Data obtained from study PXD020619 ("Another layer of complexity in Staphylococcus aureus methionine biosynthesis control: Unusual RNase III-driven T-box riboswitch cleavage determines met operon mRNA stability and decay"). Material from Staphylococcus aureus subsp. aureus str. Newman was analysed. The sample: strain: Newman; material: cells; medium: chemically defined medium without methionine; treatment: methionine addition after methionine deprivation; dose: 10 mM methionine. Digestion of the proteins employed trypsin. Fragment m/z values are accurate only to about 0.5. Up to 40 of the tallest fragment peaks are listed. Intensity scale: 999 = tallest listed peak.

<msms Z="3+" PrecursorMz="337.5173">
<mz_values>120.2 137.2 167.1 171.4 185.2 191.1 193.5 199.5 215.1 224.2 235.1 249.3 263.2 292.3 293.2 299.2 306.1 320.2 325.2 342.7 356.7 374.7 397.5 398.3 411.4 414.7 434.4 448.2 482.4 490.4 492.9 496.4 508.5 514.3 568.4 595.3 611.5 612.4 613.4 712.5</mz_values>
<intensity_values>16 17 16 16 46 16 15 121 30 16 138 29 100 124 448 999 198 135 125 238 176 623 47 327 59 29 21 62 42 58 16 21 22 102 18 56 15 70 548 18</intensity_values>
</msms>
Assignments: y1 +R[+10.0083] at 185.2 | y2 +N at 299.2 | y3 +V at 398.3 | y5 +DV at 612.4 | y6 2+ +K[+8.0142] at 374.7 | y7 2+ +F at 448.2 | b2 +DF at 263.2 | b4 +K[+8.0142]D at 514.3 | b5 +V at 613.4 | b6 +V at 712.5 | b6 2+ at 356.7 | a2 at 235.1
ID: DFK[+8.0142]DVVNR[+10.0083], probability 99%
PTMs: a heavy SILAC label on K3 and a heavy SILAC label on R8
Chemical formula: C31[13C]12H69N7[15N]6O14
Calculated mass: 1009.5312 Da
Precursor error: -1.1 ppm
Matched intensity: 62%
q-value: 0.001
From protein: Penicillin binding protein 2 (pbpB, A0A0H3KCS5)
Position in protein: 380-387
Precursor neutral mass: 1009.530 Da